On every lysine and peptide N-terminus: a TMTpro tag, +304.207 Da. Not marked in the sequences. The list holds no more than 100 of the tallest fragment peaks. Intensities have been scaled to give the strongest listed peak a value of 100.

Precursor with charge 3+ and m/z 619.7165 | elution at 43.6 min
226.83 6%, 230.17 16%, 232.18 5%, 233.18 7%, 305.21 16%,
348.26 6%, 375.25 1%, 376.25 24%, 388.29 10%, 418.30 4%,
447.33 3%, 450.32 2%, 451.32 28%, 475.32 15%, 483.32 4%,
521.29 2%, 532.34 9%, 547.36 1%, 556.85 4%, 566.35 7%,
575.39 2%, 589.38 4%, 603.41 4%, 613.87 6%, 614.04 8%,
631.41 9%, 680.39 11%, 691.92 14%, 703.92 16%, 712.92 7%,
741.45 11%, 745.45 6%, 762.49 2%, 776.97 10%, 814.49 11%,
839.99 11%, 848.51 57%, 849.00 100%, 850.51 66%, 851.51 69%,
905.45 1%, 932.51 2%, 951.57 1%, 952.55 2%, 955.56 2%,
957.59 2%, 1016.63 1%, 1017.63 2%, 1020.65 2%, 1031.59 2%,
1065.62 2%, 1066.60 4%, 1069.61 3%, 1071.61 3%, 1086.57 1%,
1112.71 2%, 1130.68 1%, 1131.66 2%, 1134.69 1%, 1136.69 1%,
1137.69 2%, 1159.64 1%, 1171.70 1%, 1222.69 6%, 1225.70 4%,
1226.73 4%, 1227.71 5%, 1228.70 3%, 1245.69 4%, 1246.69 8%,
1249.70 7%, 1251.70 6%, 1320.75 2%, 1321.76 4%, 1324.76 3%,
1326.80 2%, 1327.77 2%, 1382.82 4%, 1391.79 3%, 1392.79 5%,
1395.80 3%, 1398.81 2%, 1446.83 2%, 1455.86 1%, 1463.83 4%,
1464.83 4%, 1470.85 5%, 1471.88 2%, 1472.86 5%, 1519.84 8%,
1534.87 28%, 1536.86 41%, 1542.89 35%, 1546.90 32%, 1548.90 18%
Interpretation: AVGVNKNDK (99%)
Mods: only the fixed ones; Calculated monoisotopic mass: 1856.1301 Da; Bonds covered: 8 of 8
Peak annotations:
451.32: y1
376.25: b1
703.92: b8 2+
305.21: whole tag
475.32: b2
691.92: y7 2+
741.45: y8 2+
680.39: y3
532.34: b3
631.41: b4
614.04: prec-NH3 3+
566.35: y2
613.87: y5 2+
745.45: b5
348.26: a1
603.41: a4
1226.73: y5
1382.82: y7
556.85: y4 2+
589.38: b6 2+
447.33: a2

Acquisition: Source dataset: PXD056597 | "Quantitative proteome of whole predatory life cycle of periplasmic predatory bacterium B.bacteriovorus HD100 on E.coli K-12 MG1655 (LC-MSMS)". Sample organism: Bdellovibrio bacteriovorus HD100. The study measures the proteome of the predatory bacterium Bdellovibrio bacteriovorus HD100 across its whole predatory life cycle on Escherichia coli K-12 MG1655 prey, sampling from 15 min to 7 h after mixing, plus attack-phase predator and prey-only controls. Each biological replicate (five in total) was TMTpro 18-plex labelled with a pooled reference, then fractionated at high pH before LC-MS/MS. The sample: strain: HD100 and K-12 MG1655; material: cell pellet; genotype: wild type; medium: Ca/HEPES buffer. Digestion: trypsin. Data acquired on Orbitrap Fusion Lumos.